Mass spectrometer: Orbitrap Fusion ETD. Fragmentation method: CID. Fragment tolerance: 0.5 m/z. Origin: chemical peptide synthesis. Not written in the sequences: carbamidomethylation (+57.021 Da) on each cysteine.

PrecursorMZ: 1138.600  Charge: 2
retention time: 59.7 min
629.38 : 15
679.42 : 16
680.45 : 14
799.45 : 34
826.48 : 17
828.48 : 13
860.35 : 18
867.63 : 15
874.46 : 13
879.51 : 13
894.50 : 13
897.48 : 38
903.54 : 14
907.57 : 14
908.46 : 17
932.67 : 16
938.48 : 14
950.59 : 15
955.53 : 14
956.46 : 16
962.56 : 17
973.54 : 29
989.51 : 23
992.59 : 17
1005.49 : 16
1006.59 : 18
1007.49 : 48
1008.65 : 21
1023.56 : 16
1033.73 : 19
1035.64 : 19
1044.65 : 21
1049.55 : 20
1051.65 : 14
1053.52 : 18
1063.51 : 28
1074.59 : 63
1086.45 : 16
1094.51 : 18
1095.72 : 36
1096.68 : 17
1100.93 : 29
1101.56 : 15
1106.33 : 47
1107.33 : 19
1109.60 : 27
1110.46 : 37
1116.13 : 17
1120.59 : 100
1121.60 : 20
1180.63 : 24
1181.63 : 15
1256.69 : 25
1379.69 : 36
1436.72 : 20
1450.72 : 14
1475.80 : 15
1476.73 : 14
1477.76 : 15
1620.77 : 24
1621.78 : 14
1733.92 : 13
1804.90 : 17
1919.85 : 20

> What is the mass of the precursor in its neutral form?
2275.185 Da. Working: subtract the proton mass 1.00728 from the m/z, then multiply by 2.

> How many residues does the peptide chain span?
It has 22 residues.

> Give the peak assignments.
1379.69 (y14) | 1450.72 (y15 +A) | 826.48 (b7) | 897.48 (b8 +A) | 1109.60 (b10 +PD) | 1436.72 (b13 +EVV) | 1620.77 (b15 +AL) | 1733.92 (b16 +L) | 867.63 (b16(2+)) | 1804.90 (b17 +A) | 1919.85 (b18 +D) | 1044.65 (b20(2+) +PA) | 879.51 (b8-H2O) | 1621.78 (b15 iso1)

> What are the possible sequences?
HADFLELAPDEVVALLADPALG
Confidence in the match: firm, 99%

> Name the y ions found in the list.
y14 and y15.

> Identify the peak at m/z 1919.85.
m/z 1919.85 is b18: the first 18 residues (HADFLELAPDEVVALLAD), charge 1+.

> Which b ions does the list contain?
b7, b8, b10, b13, b15, b16, b17, b18 and b20.